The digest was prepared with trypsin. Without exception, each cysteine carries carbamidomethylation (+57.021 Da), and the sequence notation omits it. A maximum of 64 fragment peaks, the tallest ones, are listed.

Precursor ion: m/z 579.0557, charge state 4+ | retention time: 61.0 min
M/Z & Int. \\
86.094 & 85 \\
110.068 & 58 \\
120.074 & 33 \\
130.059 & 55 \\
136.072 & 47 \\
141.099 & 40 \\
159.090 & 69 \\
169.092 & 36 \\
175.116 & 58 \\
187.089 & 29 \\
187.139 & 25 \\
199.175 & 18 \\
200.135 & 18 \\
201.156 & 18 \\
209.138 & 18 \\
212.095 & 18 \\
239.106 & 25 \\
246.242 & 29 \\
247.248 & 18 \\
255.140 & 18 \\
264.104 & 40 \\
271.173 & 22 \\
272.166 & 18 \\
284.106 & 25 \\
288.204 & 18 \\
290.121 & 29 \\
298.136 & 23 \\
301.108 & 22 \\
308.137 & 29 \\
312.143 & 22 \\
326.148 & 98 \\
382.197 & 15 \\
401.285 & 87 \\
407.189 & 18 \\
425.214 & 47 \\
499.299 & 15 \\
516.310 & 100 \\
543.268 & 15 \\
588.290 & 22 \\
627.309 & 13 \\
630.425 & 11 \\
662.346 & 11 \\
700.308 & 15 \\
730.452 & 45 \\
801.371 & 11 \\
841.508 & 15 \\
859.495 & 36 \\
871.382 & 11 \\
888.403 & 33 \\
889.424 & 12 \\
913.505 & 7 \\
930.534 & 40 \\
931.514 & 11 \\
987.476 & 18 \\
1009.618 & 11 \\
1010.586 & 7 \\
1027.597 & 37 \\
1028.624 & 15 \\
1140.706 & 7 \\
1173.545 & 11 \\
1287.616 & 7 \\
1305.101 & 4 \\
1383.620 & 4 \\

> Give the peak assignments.
y4+	516.310
b3+	326.148
y3+	401.285
imm. L/I	86.094
imm. W	159.090
y1+	175.116
b4+	425.214
y6+	730.452
y8+	930.534
y9+	1027.597
y7+	859.495
b8+	888.403
b3-H2O+	308.137
y2-NH3+	271.173
b5+	588.290
b9+	987.476
y3++	201.156
y2+	288.204
b4-H2O+	407.189
y4-NH3+	499.299
y7-H2O+	841.508
b6-H2O+	627.309
b8-NH3+	871.382
b10+	1173.545
y8-NH3+	913.505
y9-NH3+	1010.586
y10+	1140.706
b12+	1383.620

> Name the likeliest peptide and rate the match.
STHVYGQDVWLPAETLDLIR 99%